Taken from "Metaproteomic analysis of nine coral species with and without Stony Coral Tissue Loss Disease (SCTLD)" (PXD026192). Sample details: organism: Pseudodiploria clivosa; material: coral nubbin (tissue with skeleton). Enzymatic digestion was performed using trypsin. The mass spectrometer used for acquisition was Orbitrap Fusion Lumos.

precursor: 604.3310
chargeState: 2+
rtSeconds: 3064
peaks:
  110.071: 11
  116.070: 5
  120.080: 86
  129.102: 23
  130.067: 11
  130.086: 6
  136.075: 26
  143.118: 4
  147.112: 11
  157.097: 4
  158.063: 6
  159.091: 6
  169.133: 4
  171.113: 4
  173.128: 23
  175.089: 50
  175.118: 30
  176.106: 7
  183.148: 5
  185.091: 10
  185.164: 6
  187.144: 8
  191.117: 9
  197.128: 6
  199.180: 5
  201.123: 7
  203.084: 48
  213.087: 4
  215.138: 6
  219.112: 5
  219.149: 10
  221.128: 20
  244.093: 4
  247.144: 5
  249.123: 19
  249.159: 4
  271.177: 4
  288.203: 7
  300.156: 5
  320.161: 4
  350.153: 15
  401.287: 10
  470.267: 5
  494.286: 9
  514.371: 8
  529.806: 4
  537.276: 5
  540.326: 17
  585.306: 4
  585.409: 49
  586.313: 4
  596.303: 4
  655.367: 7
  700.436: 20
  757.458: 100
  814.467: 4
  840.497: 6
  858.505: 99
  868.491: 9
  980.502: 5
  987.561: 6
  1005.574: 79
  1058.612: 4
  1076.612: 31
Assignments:
ion	m/z
y7	757.46
y8	858.51
Imm-F	120.08
y9	1005.57
a2	175.09
y5	585.41
b2	203.08
y10	1076.61
y1	175.12
int(FT-CO)	221.13
y6	700.44
int(FT)	249.12
b3	350.15
y3	401.29
int(AF-CO)	191.12
y9-H2O²⁺	494.29
y4	514.37
y2	288.20
y9-H2O	987.56
y8-H2O	840.50
int(DAL)	300.16
int(AF)	219.11
int(AFT)	320.16
y10-H2O²⁺	529.81
int(GDA)	244.09
y2-NH3	271.18
Ranking:
* MAFTGDALIIR - 50%
* MAFTGDALLIR - 50%
Observed mass: 1206.647 Da